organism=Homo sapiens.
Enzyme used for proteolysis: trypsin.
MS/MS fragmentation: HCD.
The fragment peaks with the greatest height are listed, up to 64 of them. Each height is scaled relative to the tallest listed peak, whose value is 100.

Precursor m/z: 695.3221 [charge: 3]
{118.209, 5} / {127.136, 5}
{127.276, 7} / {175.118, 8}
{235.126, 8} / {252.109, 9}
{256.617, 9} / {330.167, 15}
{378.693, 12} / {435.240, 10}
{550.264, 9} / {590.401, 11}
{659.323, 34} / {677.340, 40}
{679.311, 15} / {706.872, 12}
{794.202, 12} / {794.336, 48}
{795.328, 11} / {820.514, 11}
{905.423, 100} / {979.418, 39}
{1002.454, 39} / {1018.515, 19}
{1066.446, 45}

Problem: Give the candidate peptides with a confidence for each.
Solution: NHPQLSPMISGQDEDM(+15.99)LR
Conf.: 99%

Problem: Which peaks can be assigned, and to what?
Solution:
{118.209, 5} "?" / {127.136, 5} "?"
{127.276, 7} "?" / {175.118, 8} "y1"
{235.126, 8} "?" / {252.109, 9} "b2"
{256.617, 9} "?" / {330.167, 15} "b6-18^2"
{378.693, 12} "b7-18^2" / {435.240, 10} "y3"
{550.264, 9} "y4" / {590.401, 11} "?"
{659.323, 34} "b6-18" / {677.340, 40} "b6"
{679.311, 15} "y5" / {706.872, 12} "?"
{794.202, 12} "?" / {794.336, 48} "y6"
{795.328, 11} "?" / {820.514, 11} "?"
{905.423, 100} "b8" / {979.418, 39} "y8"
{1002.454, 39} "y9-64" / {1018.515, 19} "b9"
{1066.446, 45} "y9"